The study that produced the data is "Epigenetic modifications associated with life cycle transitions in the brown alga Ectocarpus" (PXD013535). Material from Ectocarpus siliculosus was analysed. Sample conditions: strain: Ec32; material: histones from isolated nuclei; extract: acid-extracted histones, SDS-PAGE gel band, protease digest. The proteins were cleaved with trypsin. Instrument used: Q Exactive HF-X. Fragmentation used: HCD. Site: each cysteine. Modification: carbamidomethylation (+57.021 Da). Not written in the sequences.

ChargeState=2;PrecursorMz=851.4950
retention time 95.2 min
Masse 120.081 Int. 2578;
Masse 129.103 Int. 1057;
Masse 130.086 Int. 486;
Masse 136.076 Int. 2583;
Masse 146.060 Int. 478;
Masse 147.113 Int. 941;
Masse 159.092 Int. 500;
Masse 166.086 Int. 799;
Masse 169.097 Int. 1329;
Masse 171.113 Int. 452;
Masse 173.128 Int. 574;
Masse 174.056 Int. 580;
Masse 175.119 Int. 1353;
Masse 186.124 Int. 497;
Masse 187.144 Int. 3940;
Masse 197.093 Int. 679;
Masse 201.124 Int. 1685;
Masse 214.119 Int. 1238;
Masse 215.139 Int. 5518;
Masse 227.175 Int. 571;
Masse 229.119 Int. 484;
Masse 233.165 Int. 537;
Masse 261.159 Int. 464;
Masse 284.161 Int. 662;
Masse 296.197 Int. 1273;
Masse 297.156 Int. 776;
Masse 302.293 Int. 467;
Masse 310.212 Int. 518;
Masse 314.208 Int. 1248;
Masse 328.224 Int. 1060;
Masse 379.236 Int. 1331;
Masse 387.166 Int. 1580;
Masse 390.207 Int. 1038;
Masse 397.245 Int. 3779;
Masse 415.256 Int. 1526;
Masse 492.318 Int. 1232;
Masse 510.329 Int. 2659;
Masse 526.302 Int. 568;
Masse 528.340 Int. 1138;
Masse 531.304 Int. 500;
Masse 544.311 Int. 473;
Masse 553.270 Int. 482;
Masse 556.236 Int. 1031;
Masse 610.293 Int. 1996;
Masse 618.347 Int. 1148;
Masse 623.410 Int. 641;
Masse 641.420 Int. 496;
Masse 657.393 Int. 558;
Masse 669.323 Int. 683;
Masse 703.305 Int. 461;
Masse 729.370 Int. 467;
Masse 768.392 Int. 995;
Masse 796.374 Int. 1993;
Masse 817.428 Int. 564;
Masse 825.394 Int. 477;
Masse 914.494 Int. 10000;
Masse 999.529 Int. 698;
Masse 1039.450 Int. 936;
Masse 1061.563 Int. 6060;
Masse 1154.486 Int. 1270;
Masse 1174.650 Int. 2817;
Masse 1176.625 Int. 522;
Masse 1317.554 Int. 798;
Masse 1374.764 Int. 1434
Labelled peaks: 147.113 is y1 +K | 618.347 is y6 | 914.494 is y9 +PAQ | 1061.563 is y10 +F | 1174.650 is y11 +L | 1374.764 is y13 +SL | 215.139 is b2 +TL | 328.224 is b3 +I | 415.256 is b4 +S | 528.340 is b5 +L | 641.420 is b6 +L | 129.103 is y1-18 | 130.086 is y1-17 | 310.212 is b3-18 | 397.245 is b4-18 | 510.329 is b5-18 | 623.410 is b6-18 | 187.144 is a2 | 169.097 is int. PA | 173.128 is int. IS-28 | 201.124 is int. IS | 227.175 is int. LI | 229.119 is int. DL | 233.165 is int. LF-28 | 261.159 is int. LF | 296.197 is int. LIS-18 | 297.156 is int. PAQ | 314.208 is int. LIS | 556.236 is int. PAQSGD | 120.081 is imm. F
ID: TLISLLFPAQSGDLVK [0.99]
Chemical formula: C79H132N18O23 | Calculated mass: 1700.9713 Da | Error: +2.5 ppm | Share of listed intensity explained: 66% | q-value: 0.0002 | Organism: Ectocarpus siliculosus | Observed mass: 1700.975 Da | Order taken from the database: T1-L2, P8-Q10, S11-V15